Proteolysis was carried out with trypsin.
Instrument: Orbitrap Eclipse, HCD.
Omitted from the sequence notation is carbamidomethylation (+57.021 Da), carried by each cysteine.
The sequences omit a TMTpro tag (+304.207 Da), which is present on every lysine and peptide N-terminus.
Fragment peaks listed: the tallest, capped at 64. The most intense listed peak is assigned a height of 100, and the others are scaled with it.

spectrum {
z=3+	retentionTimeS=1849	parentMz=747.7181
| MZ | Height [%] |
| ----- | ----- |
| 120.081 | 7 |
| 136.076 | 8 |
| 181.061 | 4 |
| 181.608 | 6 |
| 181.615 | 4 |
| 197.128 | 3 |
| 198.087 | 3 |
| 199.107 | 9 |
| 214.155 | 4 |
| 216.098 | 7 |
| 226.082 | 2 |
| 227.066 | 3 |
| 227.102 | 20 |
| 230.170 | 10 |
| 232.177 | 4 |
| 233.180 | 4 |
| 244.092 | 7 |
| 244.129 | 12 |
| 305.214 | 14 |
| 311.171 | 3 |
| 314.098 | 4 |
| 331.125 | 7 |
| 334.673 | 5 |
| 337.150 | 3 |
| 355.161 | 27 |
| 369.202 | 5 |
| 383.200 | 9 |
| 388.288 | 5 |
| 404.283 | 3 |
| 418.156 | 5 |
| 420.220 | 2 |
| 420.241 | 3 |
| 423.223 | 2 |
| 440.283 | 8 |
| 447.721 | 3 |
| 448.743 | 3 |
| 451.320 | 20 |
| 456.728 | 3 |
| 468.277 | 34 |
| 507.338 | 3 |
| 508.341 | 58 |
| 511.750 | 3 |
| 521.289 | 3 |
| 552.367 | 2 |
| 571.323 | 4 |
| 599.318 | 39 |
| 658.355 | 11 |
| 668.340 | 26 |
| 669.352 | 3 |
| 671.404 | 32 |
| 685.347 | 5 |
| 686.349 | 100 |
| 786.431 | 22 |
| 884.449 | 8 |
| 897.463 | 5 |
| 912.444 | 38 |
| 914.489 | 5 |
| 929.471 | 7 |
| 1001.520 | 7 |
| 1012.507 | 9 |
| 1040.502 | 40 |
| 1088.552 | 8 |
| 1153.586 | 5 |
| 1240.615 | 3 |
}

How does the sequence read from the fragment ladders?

The neutral mass calculated from the precursor m/z 747.7181 and charge 3+ is 2240.132 Da.

From a start of water plus a proton (19.018), the y ions read from the C-terminal end:
y1 451.320: +432.302 = K(+304.21)
y2 508.341: +57.021 = G
y3 671.404: +163.063 = Y
y4 786.431: +115.027 = D
y5 914.489: +128.058 = Q
y6 1001.520: +87.031 = S
y7 1088.552: +87.032 = S
Spacing between the final y ion and MH+: 1152.59 = residues left unassigned

b fragments, read from the N-terminus, starting with one proton (1.007):
b1 468.277: +467.270 = Y with the terminal +304.21
b2 599.318: +131.041 = M
b3 686.349: +87.031 = S
b5 912.444: +226.095 = a gap that could be E + P
b6 1040.502: +128.058 = Q
b7 1153.586: +113.084 = L/I
b8 1240.615: +87.029 = S

These singly charged ions give only part of the sequence: YMS<226.095>QLSSQDYGK. Mass does not tell L from I, so L stands for either.

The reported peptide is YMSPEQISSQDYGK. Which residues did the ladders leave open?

Gap 226.095 -> PE (226.095)
The whole peptide comes to 2240.128 Da, against 2240.132 measured.

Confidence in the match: 0.99
Interpreted peaks: Y immonium at 136.076; SQ-H2O internal at 198.087; PE-CO internal at 199.107; SQ internal at 216.098; PE internal at 227.102; QD internal at 244.092; intact tag at 305.214; SQD internal at 331.125; PEQ-H2O internal at 337.150; PEQ internal at 355.161; SSQD internal at 418.156; a1 at 440.283; y5-H2O^2+ at 448.743; y1 at 451.320; b1 at 468.277; y2 at 508.341; a2 at 571.323; b2 at 599.318; a3 at 658.355; b3-H2O at 668.340; y3 at 671.404; b3 at 686.349; y4 at 786.431; a5 at 884.449; y5-NH3 at 897.463; b5 at 912.444; y5 at 914.489; y6 at 1001.520; a6 at 1012.507; b6 at 1040.502; y7 at 1088.552; b7 at 1153.586; b8 at 1240.615